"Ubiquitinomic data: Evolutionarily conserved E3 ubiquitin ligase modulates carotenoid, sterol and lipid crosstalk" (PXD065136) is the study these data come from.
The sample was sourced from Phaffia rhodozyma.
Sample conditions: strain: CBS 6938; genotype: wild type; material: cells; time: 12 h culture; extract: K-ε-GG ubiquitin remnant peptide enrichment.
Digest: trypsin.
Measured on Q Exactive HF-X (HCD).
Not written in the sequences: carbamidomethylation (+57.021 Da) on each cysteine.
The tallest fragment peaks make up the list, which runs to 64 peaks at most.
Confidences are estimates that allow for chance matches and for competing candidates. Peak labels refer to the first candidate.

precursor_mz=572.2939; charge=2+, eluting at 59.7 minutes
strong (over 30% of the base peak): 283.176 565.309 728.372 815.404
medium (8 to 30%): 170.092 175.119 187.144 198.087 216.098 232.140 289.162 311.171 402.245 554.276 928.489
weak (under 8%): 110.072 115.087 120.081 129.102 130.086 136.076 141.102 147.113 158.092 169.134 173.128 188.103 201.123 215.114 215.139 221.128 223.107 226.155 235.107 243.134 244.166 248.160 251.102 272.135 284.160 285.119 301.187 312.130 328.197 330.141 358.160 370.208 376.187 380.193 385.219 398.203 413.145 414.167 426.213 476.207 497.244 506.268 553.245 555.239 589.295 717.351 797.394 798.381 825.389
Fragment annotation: y1 +R 175.119 | y2 +N 289.162 | y3 +I 402.245 | y4 +Y 565.309 | y5 +Y 728.372 | y6 +S 815.404 | y7 +L 928.489 | b3 +GGT 216.098 | y1-NH3 158.092 | y2-NH3 272.135 | y3-NH3 385.219 | y6-H2O 797.394 | y6-NH3 798.381 | y8-H2O++ 506.268 | b3-H2O 198.087 | b4-H2O 311.171 | b5-H2O 398.203 | a3 188.103 | internal-LS-CO 173.128 | internal-TL-CO 187.144 | internal-LS 201.123 | internal-TL 215.139 | internal-SY-CO 223.107 | internal-SY 251.102 | internal-SYY 414.167 | Imm-Y 136.076
What it could be:
1) GGTLSYYINR [very strong]
PTMs: none; Share of listed intensity explained: 66%; Cleavages seen: 7 of 9; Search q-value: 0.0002; From protein: arginine--tRNA ligase (A0A0F7SHG0); Residues: 107-116; Species: Phaffia rhodozyma; Measured neutral mass: 1142.573 Da; Order not shown by the fragments: G1-T3